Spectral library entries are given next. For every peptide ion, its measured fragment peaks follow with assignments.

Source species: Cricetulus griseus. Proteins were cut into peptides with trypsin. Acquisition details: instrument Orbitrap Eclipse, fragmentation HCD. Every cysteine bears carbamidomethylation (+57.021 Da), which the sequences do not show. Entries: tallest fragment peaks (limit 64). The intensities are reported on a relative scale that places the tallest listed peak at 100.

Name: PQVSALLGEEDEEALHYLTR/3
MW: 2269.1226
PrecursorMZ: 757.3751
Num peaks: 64
157.134 9 AL-CO internal
175.119 25 y1
185.129 12 AL internal
187.144 58 LT-CO internal
198.123 18 a2
199.180 16 LL-CO internal
201.124 13
215.139 44 LT internal
226.118 100 b2
227.175 15 LL internal
233.164 54
261.159 74
272.161 12 SAL internal
276.167 9 y2
325.187 35 b3
345.192 10 y5 2+
374.242 25
389.251 14 y3
412.219 10 b4
504.261 30
505.259 14
552.312 31 y4
596.337 17 b6
605.305 21
663.326 9
664.327 10
689.369 42 y5
708.332 9
718.400 21
719.393 21
751.707 11 precursor-NH3 3+
752.042 16 precursor-NH3 3+ iso1
781.358 51 y13 2+
802.459 20 y6
823.354 26
837.896 44 y14 2+
847.428 20
848.439 31
873.499 27 y7
894.444 20 y15 2+
929.961 22 y16 2+
936.442 27
973.475 37 y17 2+
1002.532 14 y8
1010.507 10
1011.500 23
1023.010 25 y18 2+
1056.563 11
1067.520 37
1068.520 78
1078.533 9 y19-NH3 2+
1087.040 9 y19 2+
1099.496 26
1131.579 16 y9
1138.543 28
1139.556 63 b11
1186.538 52
1246.609 17 y10
1252.636 35
1299.609 45
1375.653 18 y11
1505.705 9
1561.719 34 y13
1674.810 12 y14
Assignment confidence: 0.99